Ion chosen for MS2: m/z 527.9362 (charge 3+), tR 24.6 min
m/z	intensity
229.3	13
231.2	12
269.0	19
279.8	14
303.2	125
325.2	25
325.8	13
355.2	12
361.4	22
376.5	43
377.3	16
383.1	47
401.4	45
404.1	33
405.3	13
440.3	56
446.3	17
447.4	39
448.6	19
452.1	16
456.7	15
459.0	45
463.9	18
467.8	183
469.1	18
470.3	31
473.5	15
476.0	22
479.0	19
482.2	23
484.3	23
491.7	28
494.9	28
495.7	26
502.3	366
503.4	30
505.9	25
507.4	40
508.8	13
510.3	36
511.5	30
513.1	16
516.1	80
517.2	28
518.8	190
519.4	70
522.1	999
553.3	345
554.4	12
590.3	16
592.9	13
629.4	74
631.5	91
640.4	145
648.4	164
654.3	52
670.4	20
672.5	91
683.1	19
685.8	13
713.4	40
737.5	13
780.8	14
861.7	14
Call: [+229.1629]-MTADGRLPADQR + a sodium ion in place of a proton (+21.982 Da) (site open)
Assignment confidence: 0.90
Runners-up: none in contention
Marked peaks: 303.2 is y2 | 440.3 is y3 | 467.8 is y8 2+ | 522.1 is precursor-H2O 3+ | 631.5 is b10-H2O 2+ or b4-NH3 | 640.4 is b10 2+ | 648.4 is b4

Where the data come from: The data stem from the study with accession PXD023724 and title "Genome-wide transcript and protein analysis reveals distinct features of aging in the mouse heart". The sample under study is from Mus musculus. Whole hearts lysed in SDS buffer, reduced/alkylated, methanol/chloroform precipitated, Lys-C/trypsin digested, TMT 10-plex labelled, basic reversed-phase fractionated into 24 fractions, LC-MS/MS on Orbitrap Fusion. Conditions of this sample: strain: Diversity Outbred; material: heart; mixed in run: 10 mice of ages 6, 12 and 18 months, both sexes. Digestion was done with trypsin. Run on Orbitrap Fusion, fragmented with CID. The fragment scans are low resolution (about ±0.5 m/z).